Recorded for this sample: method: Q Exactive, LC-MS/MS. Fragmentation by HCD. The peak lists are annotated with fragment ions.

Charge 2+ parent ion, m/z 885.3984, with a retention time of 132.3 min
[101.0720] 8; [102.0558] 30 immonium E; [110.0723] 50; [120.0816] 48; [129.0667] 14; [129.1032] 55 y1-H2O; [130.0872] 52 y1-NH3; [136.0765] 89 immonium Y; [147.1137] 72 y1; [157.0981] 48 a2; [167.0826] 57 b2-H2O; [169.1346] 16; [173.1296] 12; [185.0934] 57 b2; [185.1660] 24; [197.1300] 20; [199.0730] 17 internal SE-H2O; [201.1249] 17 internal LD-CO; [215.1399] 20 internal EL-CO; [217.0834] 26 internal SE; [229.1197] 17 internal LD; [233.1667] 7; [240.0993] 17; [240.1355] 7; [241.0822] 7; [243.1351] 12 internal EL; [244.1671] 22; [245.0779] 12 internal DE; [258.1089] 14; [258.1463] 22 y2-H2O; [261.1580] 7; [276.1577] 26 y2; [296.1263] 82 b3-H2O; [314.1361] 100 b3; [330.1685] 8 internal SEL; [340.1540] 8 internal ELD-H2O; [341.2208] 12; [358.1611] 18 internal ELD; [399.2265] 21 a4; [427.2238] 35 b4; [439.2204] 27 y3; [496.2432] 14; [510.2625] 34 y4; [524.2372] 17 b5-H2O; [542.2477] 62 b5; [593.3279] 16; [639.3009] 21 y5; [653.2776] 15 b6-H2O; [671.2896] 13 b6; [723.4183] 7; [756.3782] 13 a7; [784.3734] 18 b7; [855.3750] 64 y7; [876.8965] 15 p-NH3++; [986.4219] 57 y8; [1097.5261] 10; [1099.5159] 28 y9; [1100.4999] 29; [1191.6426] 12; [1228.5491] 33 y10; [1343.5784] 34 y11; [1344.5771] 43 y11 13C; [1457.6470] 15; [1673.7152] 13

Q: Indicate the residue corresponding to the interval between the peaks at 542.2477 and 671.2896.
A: Taking the difference yields 129.0419, in agreement with glutamate (E), residue mass 129.0426.

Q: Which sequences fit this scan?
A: PSELDELMSEEAYEK
Est. probability: 0.99
Next best: none found